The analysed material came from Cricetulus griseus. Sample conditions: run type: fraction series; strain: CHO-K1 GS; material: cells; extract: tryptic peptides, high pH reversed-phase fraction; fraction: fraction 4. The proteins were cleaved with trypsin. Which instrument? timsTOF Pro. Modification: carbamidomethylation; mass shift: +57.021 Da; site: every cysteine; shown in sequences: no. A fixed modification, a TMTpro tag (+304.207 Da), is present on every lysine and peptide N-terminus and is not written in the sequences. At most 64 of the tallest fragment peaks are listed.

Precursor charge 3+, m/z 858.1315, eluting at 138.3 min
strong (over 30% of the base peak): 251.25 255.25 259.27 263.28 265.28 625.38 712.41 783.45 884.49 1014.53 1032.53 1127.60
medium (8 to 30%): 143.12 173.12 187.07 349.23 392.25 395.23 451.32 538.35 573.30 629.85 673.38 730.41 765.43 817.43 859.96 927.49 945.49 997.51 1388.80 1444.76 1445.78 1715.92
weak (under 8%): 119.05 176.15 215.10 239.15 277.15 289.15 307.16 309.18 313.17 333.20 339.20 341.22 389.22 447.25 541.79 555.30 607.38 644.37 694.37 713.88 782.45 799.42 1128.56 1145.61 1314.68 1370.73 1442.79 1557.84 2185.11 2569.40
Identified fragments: 392.25: b1; 451.32: y1; 538.35: y2; 607.38: y3-H2O; 625.38: y3; 673.38: b4; 712.41: y4; 730.41: b5; 765.43: y5-H2O; 783.45: y5; 799.42: b6-H2O; 817.43: b6; 884.49: y6; 927.49: b7-H2O; 945.49: b7; 1014.53: b8-H2O; 1032.53: b8; 1127.60: b9-H2O; 1145.61: b9; 1314.68: y10; 1370.73: b11-NH3; 1444.76: b12; 1557.84: b13
ID: SPPSGSQSLLEGIMTASSSK
Probability: 99%
Other possibilities: n/a
Elemental formula: C97[13C]14H188N24[15N]4O38S
Calculated mass: 2571.3711 Da
Precursor mass error: +0.6 ppm
Intensity explained: 41%
Bond coverage: 16 of 19
Precursor neutral mass: 2571.373 Da
Order not shown by the fragments: P2-S4, E11-G12